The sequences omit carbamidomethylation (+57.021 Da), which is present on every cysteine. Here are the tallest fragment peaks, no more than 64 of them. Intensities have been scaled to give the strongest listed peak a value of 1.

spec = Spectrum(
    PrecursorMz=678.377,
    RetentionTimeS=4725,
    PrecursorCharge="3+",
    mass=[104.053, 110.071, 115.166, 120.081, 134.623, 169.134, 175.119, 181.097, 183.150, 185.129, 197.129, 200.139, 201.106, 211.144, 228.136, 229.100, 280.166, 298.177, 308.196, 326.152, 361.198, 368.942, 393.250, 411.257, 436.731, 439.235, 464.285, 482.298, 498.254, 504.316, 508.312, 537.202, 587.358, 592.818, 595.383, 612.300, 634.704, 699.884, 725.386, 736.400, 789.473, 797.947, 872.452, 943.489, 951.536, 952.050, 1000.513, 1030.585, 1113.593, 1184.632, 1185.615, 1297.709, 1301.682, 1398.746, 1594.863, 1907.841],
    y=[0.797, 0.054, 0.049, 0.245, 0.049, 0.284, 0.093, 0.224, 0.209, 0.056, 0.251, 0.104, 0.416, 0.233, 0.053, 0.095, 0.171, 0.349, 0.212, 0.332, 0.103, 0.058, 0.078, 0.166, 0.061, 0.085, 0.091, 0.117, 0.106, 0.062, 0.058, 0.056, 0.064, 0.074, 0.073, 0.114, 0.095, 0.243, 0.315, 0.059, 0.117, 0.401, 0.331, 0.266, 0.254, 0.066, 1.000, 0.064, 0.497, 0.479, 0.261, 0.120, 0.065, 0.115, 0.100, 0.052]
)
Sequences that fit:
#1 MPPLPVTLALGAFLNHWR [confident, 99%]
PTMs: none; Chemical formula: C97H149N25O21S; Share of listed intensity explained: 87%; Bonds covered: 16 of 17; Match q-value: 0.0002; From protein: Mitochondrial import receptor subunit TOM40B (TOMM40L, Q969M1); Residues: 279-296; Organism: Homo sapiens; Order not fixed by the main ion series: P5-V6
Fragment assignments: y1 175.12 | y2 361.20 | y3 498.25 | y4 612.30 | y5 725.39 | y6 872.45 | y6 2+ 436.73 | y7 943.49 | y8 1000.51 | y9 1113.59 | y10 1184.63 | y10 2+ 592.82 | y11 1297.71 | y12 1398.75 | y12 2+ 699.88 | y14 1594.86 | y14 2+ 797.95 | y17 2+ 951.54 | b2 229.10 | b3 326.15 | b4 439.24 | b7 736.40 | a2 201.11 | int(PV-CO) 169.13 | int(PL-CO) 183.15 | int(LA) 185.13 | int(PV) 197.13 | int(LN-CO) 200.14 | int(PL) 211.14 | int(LN) 228.14 | int(PVT-H2O) 280.17 | int(PVT) 298.18 | int(PPL) 308.20 | int(LPVT) 411.26 | int(PVTLA) 482.30 | int(PPLPV) 504.32 | int(PLPVT) 508.31 | int(PVTLAL) 595.38 | Imm-M 104.05 | Imm-H 110.07 | Imm-F 120.08

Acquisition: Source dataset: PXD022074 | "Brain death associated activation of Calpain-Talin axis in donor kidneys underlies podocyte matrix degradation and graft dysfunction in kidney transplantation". Sampled organism(s): Homo sapiens. Experimental condition: run type: fraction series; material: kidney cortex biopsy, pooled; fraction: gel slice 16. Protease used: trypsin. The measurements were made on Q Exactive HF.